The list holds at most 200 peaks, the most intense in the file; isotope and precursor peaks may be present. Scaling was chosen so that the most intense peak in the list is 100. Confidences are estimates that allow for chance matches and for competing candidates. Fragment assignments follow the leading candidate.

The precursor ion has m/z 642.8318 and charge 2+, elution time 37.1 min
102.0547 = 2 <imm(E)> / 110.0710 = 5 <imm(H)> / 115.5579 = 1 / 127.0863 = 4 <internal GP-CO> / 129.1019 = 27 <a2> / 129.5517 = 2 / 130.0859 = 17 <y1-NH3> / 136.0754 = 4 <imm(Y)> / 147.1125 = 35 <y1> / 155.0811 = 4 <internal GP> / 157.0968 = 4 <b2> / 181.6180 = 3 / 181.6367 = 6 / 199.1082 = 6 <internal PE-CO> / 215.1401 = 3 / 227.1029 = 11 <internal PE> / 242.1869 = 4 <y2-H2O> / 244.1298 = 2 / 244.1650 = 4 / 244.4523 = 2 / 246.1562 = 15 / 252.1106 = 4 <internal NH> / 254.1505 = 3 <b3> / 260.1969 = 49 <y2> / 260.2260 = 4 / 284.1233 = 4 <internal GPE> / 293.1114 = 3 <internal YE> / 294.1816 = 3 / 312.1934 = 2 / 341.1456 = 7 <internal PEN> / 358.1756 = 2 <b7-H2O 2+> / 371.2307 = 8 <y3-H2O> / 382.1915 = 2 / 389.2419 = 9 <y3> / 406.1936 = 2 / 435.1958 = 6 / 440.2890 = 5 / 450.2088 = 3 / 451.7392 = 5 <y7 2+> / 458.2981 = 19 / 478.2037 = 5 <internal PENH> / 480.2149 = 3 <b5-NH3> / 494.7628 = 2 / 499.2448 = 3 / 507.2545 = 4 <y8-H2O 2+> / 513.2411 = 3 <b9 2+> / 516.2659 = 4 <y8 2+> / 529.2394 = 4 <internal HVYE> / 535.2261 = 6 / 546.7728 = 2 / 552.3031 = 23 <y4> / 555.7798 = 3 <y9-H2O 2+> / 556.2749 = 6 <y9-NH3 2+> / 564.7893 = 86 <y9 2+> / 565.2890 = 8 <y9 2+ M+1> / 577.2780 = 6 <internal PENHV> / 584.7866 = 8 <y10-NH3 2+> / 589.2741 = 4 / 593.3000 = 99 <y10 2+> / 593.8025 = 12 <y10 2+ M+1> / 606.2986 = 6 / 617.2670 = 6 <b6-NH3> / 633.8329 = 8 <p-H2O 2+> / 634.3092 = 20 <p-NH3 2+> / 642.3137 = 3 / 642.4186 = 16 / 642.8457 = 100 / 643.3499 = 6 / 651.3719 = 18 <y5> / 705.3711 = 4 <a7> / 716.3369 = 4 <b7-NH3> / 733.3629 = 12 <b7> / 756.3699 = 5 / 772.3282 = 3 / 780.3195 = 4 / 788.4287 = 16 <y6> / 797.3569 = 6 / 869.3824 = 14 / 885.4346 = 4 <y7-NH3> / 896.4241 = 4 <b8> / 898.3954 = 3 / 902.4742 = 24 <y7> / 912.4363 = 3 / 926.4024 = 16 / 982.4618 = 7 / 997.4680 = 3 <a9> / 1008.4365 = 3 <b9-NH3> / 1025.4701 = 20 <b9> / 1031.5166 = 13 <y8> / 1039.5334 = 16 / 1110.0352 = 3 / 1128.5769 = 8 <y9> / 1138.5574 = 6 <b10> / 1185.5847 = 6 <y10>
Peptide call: VGPENHVYELK
Posterior probability: 99%
Modified residues: none | Molecular formula: C58H89N15O18 | Precursor error: -1.5 ppm | Cleavages seen: 10 of 10 | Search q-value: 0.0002 | Measured neutral mass: 1283.649 Da | Stretches of unproven order: none

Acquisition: Sample organism: Arabidopsis thaliana. Immunoprecipitation of tagged DCS proteins, on-bead Lys-C/trypsin digestion, StageTip cleanup; Easy-nLC 1200 with a 35 cm C18 column, 75 min gradient; Orbitrap Eclipse DDA with HCD fragmentation and ion-trap MS2. Sample details: genotype: DCS3 overexpression (HA tag); treatment: immunoprecipitation bait DCS3 (HA tag). Peptides were generated by digestion with trypsin. The experiment used HCD for fragmentation.